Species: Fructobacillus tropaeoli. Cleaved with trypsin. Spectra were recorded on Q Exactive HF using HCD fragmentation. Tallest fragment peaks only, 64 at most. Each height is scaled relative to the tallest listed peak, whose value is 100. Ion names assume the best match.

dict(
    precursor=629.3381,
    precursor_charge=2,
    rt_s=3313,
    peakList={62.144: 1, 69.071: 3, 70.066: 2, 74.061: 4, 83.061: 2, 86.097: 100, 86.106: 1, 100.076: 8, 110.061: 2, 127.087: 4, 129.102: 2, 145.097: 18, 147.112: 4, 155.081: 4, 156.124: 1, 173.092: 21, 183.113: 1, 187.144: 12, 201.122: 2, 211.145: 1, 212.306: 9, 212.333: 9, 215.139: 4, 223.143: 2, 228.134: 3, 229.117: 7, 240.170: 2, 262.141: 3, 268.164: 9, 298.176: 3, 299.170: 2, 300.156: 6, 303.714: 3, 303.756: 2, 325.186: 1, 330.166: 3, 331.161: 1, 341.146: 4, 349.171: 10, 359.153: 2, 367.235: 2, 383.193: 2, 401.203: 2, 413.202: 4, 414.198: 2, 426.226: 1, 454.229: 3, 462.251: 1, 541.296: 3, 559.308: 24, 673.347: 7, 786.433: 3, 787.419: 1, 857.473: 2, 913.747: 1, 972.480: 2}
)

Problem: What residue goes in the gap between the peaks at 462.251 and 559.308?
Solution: A gap of 97.057 fits proline (P), residue mass 97.053.

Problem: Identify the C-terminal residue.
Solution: K, that is, lysine.

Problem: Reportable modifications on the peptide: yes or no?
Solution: No, nothing to report.

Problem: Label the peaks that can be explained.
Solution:
y1 +K: 147.112
y2 +D: 262.141
y3 +S: 349.171
y4 +L: 462.251
y5 +P: 559.308
y7 +LD: 787.419
b2 +AT: 173.092
y1-H2O: 129.102
y3-H2O: 331.161
y5-H2O: 541.296
b2-H2O: 155.081
b3-H2O: 268.164
b4-NH3: 383.193
b5-NH3: 454.229
a2: 145.097
LS-H2O internal: 183.113
TI-CO internal: 187.144
LS internal: 201.122
PL internal: 211.145
TI internal: 215.139
IN internal: 228.134
LD internal: 229.117
PLS internal: 298.176
INA internal: 299.170
ALD internal: 300.156
DPLS internal: 413.202
NALD internal: 414.198
imm(P): 70.066
imm(T): 74.061
imm(L/I): 86.097

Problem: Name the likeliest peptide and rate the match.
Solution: ATINALDPLSDK
P(correct): 99%
Alternative assignments: none close

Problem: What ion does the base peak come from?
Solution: mz=86.097; ion=imm(L/I); description=the immonium ion of leucine or isoleucine